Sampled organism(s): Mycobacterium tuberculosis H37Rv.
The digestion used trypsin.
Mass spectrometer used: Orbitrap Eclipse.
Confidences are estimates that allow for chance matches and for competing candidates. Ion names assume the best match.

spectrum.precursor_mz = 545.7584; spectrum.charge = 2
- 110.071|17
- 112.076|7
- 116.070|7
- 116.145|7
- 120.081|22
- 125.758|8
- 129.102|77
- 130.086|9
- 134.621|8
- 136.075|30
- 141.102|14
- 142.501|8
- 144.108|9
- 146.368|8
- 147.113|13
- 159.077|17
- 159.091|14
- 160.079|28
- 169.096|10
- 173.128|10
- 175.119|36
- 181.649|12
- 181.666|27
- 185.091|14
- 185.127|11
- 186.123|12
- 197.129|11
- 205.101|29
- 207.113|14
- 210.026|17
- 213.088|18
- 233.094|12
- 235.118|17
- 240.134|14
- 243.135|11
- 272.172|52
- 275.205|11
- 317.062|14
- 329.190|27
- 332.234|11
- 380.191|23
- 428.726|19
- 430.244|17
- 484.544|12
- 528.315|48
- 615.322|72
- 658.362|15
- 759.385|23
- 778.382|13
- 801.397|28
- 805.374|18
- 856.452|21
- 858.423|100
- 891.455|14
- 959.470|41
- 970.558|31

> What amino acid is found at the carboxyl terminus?
Arginine, i.e. R.

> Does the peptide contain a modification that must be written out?
Nope.

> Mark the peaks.
imm W 159.091, y1 175.119, a2 205.101, b2 233.094, y2 272.172, y3 329.190, y4 430.244, y6 615.322, y7 801.397, y8 858.423, y9 959.470

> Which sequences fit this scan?
MTGWGQTGPR
ID confidence: 99%

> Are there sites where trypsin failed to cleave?
None.

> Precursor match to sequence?
By calculation the m/z is 545.7586, which means an error of -0.3 ppm.

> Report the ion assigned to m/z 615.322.
The identity of the m/z 615.322 peak is y6: the last 6 residues (GQTGPR), charge 1+.

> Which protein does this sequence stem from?
Alpha-methylacyl-CoA racemase (mcr, O06543), residues 111 to 120.